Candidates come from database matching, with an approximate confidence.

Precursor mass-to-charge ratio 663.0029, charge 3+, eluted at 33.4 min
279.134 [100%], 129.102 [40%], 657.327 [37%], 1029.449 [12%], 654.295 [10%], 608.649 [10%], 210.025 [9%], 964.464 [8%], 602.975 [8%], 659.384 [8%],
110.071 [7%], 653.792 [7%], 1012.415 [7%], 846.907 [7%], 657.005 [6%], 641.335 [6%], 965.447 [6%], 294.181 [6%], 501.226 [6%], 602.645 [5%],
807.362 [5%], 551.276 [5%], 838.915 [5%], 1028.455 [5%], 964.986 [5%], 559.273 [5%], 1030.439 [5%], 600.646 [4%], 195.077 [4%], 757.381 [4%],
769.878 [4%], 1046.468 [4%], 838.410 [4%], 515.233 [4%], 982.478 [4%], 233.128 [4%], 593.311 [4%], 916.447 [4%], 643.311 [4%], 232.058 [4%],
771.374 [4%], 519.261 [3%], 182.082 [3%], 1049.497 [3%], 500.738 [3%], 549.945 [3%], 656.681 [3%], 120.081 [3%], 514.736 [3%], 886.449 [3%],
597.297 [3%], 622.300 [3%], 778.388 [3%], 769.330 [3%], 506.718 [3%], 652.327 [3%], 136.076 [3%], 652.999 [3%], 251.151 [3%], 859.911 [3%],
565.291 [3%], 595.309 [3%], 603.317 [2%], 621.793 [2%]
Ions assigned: 657.327: p-NH3(3+); 110.071: imm H; 846.907: b14(2+); 657.005: p-H2O(3+); 807.362: y13-NH3(2+); 551.276: b9(2+); 838.915: b14-NH3(2+)+i; 769.878: b13-NH3(2+); 838.410: b14-NH3(2+); 643.311: b11(2+); 182.082: y1; 886.449: y7; 778.388: b13(2+); 136.076: imm Y
Match: RISGRIEC(+57.02)ESPNRHLY
Confidence: 0.40
Neutral mass: 1985.987 Da

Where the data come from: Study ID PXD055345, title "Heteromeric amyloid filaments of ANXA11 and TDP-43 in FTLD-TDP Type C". The specimen is from Homo sapiens. Recorded for this sample: material: prefrontal cortex, sarkosyl-insoluble filament extract; clinical group: FTLD-TDP type C; extract: sarkosyl-insoluble, chymotrypsin digest; fraction: 3. For digestion, chymotrypsin was used. Mass spectrometer Q Exactive Plus, fragmentation HCD.